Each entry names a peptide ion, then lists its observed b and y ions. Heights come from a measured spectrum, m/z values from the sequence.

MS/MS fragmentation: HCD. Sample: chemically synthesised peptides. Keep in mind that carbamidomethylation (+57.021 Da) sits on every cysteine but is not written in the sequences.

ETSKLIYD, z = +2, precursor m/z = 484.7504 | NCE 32
134.045 (I=70) y(1),
231.098 (I=7) b(2),
297.108 (I=100) y(2),
410.192 (I=8) y(3),
446.225 (I=7) b(4),
559.309 (I=20) b(5),
651.371 (I=6) y(5),
672.393 (I=17) b(6),
738.403 (I=17) y(6),
839.451 (I=4) y(7)

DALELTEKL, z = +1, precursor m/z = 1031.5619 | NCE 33
187.071 (I=22) b(2),
260.197 (I=42) y(2),
300.155 (I=71) b(3),
389.239 (I=15) y(3),
429.198 (I=100) b(4),
490.287 (I=35) y(4),
542.282 (I=21) b(5),
603.371 (I=22) y(5),
643.330 (I=16) b(6),
732.414 (I=8) y(6),
772.372 (I=4) b(7),
845.498 (I=4) y(7),
900.467 (I=3) b(8),
916.535 (I=5) y(8)

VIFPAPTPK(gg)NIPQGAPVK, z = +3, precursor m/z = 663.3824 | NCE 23
213.160 (I=26) b(2),
343.234 (I=2) y(3),
348.706 (I=8) y(7)^2+,
360.228 (I=11) b(3),
528.318 (I=2) b(5),
631.864 (I=9) y(11)^2+,
696.404 (I=25) y(7),
726.419 (I=1) b(7),
730.915 (I=23) y(13)^2+,
766.433 (I=6) y(14)^2+,
814.960 (I=100) y(15)^2+,
888.494 (I=48) y(16)^2+,
923.531 (I=2) y(9),
945.036 (I=2) y(17)^2+,
1262.722 (I=2) y(11),
1292.736 (I=1) b(11)

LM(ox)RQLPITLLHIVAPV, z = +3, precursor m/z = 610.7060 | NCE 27
215.139 (I=79) y(2),
286.176 (I=12) y(3),
329.689 (I=2) b(5)^2+,
378.215 (I=6) b(6)^2+,
434.757 (I=3) b(7)^2+,
485.281 (I=3) b(8)^2+,
541.823 (I=3) b(9)^2+,
598.365 (I=3) b(10)^2+,
635.388 (I=1) y(6),
658.370 (I=5) b(5),
666.895 (I=33) b(11)^2+,
723.437 (I=33) b(12)^2+,
748.472 (I=5) y(7),
772.971 (I=47) b(13)^2+,
808.489 (I=100) b(14)^2+,
962.603 (I=3) y(9),
1195.723 (I=5) b(10)

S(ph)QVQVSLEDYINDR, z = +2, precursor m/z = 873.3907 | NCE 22
175.119 (I=3) y(1),
290.146 (I=3) y(2),
296.064 (I=9) b(2),
395.133 (I=30) b(3),
404.189 (I=17) y(3),
517.273 (I=9) y(4),
523.191 (I=22) b(4),
622.260 (I=37) b(5),
676.328 (I=11) y(11)^2+,
680.336 (I=10) y(5),
709.292 (I=4) b(6),
725.862 (I=15) y(12)^2+,
795.363 (I=20) y(6),
822.376 (I=3) b(7),
924.406 (I=32) y(7),
951.418 (I=4) b(8),
1037.490 (I=19) y(8),
1124.522 (I=100) y(9),
1223.590 (I=45) y(10),
1351.649 (I=39) y(11),
1450.717 (I=6) y(12)

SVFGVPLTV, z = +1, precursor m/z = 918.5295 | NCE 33
118.086 (I=1) y(1),
187.108 (I=21) b(2),
219.134 (I=53) y(2),
332.218 (I=9) y(3),
334.176 (I=13) b(3),
391.198 (I=61) b(4),
429.271 (I=100) y(4),
490.266 (I=5) b(5),
528.339 (I=2) y(5),
587.319 (I=1) b(6)

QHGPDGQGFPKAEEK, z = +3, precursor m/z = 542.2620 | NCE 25
147.113 (I=7) y(1),
266.125 (I=14) b(2),
276.155 (I=28) y(2),
323.146 (I=1) b(3),
351.195 (I=13) y(6)^2+,
424.729 (I=2) y(7)^2+,
453.240 (I=2) y(8)^2+,
462.702 (I=1) b(9)^2+,
545.780 (I=20) y(10)^2+,
603.293 (I=2) y(11)^2+,
651.820 (I=15) y(12)^2+,
675.315 (I=13) b(13)^2+,
680.331 (I=100) y(13)^2+,
701.383 (I=32) y(6),
739.837 (I=7) b(14)^2+,
748.860 (I=2) y(14)^2+,
777.327 (I=4) b(8),
848.451 (I=2) y(7),
905.473 (I=6) y(8),
924.396 (I=1) b(9)